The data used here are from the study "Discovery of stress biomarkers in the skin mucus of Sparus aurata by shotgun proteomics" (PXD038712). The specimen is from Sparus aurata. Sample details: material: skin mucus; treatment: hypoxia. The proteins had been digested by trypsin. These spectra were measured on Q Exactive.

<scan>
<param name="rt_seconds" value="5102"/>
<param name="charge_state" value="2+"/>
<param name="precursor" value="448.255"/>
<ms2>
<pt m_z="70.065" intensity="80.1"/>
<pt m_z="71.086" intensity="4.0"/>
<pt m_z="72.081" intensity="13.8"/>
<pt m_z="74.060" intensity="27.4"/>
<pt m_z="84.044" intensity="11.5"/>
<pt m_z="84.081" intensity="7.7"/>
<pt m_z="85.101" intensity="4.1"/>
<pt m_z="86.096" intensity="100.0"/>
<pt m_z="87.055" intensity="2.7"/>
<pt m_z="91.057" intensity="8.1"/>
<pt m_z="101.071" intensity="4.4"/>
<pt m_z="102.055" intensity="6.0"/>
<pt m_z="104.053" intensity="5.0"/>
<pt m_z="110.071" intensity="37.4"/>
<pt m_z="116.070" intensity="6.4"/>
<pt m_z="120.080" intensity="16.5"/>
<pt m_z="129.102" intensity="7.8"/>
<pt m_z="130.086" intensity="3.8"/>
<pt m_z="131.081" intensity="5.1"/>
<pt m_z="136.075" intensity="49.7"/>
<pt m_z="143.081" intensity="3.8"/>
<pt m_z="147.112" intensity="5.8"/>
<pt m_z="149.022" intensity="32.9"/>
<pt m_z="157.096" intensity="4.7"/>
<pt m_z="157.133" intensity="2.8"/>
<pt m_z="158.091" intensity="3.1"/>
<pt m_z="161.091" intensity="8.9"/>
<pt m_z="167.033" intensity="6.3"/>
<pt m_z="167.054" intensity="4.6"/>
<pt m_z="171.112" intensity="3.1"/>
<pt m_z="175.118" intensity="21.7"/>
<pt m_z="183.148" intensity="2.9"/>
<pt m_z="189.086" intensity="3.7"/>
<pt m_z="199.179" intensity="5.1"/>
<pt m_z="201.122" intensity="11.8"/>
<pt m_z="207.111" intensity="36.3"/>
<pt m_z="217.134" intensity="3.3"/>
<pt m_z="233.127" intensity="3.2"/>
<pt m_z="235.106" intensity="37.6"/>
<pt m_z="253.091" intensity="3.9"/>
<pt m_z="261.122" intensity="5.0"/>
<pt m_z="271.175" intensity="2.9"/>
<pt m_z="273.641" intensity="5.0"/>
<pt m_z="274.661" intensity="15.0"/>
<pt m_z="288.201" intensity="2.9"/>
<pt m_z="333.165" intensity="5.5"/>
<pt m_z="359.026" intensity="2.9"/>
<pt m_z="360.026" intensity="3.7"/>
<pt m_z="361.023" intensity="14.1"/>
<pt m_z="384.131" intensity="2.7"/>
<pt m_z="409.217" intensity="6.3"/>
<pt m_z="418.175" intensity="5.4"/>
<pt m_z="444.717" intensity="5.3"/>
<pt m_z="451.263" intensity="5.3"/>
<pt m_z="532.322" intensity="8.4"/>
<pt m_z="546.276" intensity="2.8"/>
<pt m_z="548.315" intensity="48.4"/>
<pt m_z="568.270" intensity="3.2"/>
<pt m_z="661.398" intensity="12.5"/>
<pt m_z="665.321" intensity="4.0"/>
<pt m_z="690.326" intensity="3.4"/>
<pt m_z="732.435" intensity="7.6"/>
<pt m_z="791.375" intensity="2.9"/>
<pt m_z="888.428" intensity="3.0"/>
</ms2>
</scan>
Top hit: YALPYLR - 0.99
Intensity explained: 55%; Bond coverage: 6 of 6; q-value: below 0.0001; Protein: 17-beta-hydroxysteroid dehydrogenase 14 (HSD17B14, A0A671X6V8); Residues: 127-133; Residues the ladder does not order: none
Labelled peaks:
  175.118 y1
  288.201 y2
  451.263 y3
  548.315 y4
  274.661 y4^2
  661.398 y5
  732.435 y6
  235.106 b2
  158.091 y1-NH3
  271.175 y2-NH3
  207.111 a2
  233.127 int. PY-CO
  261.122 int. PY
  70.065 imm P
  86.096 imm L/I
  136.075 imm Y
Further peaks fit a co-eluting peptide: TSAFDHMLPTGSHFSR (4+, m/z 448.46): b2 189.086, y3 409.217, y4 546.276, y6 690.326, y7 791.375, y8 888.428